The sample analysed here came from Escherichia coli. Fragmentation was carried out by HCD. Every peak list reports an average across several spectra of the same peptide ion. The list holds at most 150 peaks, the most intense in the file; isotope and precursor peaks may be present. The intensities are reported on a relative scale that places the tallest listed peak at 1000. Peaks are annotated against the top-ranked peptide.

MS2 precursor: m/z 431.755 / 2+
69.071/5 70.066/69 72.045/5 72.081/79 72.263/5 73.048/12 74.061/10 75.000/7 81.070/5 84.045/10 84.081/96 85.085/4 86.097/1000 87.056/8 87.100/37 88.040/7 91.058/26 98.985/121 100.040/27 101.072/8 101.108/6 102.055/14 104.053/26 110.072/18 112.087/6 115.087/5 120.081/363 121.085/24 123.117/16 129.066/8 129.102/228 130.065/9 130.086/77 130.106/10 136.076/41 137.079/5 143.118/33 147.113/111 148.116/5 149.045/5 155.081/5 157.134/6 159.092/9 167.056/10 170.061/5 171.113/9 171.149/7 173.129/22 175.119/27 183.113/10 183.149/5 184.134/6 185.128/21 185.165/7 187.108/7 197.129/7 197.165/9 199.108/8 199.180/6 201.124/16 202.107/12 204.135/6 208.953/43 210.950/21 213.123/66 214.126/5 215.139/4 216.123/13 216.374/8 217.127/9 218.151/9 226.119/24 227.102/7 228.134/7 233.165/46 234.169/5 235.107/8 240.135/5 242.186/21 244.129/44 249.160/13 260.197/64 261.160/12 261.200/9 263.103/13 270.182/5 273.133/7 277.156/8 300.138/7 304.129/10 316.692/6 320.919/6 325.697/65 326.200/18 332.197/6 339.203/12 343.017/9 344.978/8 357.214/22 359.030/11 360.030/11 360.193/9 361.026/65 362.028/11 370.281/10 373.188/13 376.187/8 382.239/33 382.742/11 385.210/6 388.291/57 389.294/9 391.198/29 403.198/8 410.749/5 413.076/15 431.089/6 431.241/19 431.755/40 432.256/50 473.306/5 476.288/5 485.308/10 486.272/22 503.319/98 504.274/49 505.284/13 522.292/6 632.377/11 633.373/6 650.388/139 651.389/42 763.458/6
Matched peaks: 147.113 y1 +K | 260.197 y2 +L | 388.291 y3 +K | 503.319 y4 +D | 650.388 y5 +F | 325.697 y5 2+ | 382.239 y6 2+ +L | 100.040 b1 +[Acetyl]-G | 213.123 b2 +L | 360.193 b3 +F | 129.102 y1-H2O | 130.086 y1-NH3 | 242.186 y2-H2O | 370.281 y3-H2O | 485.308 y4-H2O | 632.377 y5-H2O | 316.692 y5-H2O 2+ | 72.045 a1 | 185.128 a2 | 332.197 a3 | 431.755 precursor 2+ | 233.165 int. LF-CO | 235.107 int. FD-CO | 244.129 int. DK | 261.160 int. LF | 263.103 int. FD | 357.214 int. DKL | 376.187 int. LFD | 391.198 int. FDK | 504.274 int. LFDK | 84.081 imm K-NH3 | 86.097 imm L/I | 88.040 imm D | 101.108 imm K | 120.081 imm F | 85.085 imm K-NH3 iso1 | 87.100 imm L/I iso1 | 121.085 imm F iso1 | 130.106 y1-H2O iso1 | 148.116 y1 iso1 | 214.126 b2 iso1 | 234.169 int. LF-CO iso1 | 261.200 y2 iso1 | 326.200 y5 2+ iso1 | 382.742 y6 2+ iso1 | 389.294 y3 iso1 | 505.284 int. LFDK iso1 | 633.373 y5-H2O iso1 | 651.389 y5 iso1
Top hit: [Acetyl]-GLFDKLK - 0.99
Chemical formula: C41H67N9O11
Monoisotopic mass: 861.4960 Da
Protein: PTS system glucose-specific EIIA component (crr, P69783)
Position in protein: 2-8
Species: Escherichia coli
Order not fixed by the main ion series: none